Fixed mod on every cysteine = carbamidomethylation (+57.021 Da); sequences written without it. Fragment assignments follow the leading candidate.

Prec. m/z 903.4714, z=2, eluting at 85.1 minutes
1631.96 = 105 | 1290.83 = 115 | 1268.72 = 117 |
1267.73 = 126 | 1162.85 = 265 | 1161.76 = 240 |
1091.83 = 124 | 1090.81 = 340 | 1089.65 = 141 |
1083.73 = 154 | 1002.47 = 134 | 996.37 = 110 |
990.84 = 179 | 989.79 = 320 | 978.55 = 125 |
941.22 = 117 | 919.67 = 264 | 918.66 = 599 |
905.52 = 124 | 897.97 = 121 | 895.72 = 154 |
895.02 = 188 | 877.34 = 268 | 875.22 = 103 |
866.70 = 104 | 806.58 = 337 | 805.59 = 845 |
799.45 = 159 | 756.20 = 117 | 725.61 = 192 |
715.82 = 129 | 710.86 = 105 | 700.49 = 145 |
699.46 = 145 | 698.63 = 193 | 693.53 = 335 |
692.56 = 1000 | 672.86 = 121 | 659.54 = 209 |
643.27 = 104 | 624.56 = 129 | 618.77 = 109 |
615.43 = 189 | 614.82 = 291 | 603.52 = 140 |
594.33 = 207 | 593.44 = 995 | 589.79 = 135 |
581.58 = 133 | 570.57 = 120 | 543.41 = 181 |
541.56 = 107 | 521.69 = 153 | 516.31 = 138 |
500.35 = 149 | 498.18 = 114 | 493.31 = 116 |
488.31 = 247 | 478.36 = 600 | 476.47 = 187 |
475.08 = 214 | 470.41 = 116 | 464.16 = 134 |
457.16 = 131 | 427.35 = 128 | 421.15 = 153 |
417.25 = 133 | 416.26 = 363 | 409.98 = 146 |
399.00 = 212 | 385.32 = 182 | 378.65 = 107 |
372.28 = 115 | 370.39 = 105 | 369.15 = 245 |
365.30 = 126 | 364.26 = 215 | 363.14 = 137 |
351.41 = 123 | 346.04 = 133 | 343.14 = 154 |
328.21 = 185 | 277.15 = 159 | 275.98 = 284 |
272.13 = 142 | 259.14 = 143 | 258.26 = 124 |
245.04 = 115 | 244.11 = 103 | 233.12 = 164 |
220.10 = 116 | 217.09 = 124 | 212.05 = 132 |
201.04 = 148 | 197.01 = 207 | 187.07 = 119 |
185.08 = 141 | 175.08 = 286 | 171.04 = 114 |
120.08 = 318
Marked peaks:
| m/z | ion |
|---|---|
| 478.36 | y4 |
| 593.44 | y5 +N[Deamidated] |
| 692.56 | y6 +V |
| 805.59 | y7 +I |
| 918.66 | y8 +L |
| 989.79 | y9 +A |
| 1090.81 | y10 +T |
| 1161.76 | y11 +A |
| 581.58 | y11 2+ |
| 1290.83 | y12 +E |
| 875.22 | y16 2+ |
| 258.26 | b3 +GLS |
| 516.31 | b5 +EE |
| 1631.96 | b16 |
| 799.45 | b8-H2O |
| 488.31 | a5 |
| 120.08 | imm. F |
| 594.33 | y5 iso1 |
| 693.53 | y6 iso1 |
| 806.58 | y7 iso1 |
| 919.67 | y8 iso1 |
| 990.84 | y9 iso1 |
| 1091.83 | y10 iso1 |
Shortlist:
1. GLSEEEATALIVN[Deamidated]GFVR (confidence 99%)
PTMs: deamidation on N13; Elemental formula: C79H128N20O28; Calculated monoisotopic mass: 1804.9207 Da; Share of listed intensity explained: 40%; Cleavages seen: 12 of 16; Observed mass: 1804.928 Da

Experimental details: The material is from Methylorubrum extorquens PA1. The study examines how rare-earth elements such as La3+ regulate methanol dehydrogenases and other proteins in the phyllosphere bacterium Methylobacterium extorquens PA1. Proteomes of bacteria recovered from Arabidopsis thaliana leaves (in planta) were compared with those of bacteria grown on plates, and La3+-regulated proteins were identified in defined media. Sample details: strain: PA1; material: bacterial cells. Peptides were generated by digestion with trypsin. For these measurements the instrument was Orbitrap Fusion and fragmentation was done by HCD. Fragments were measured at unit resolution, so match them within 0.5 m/z.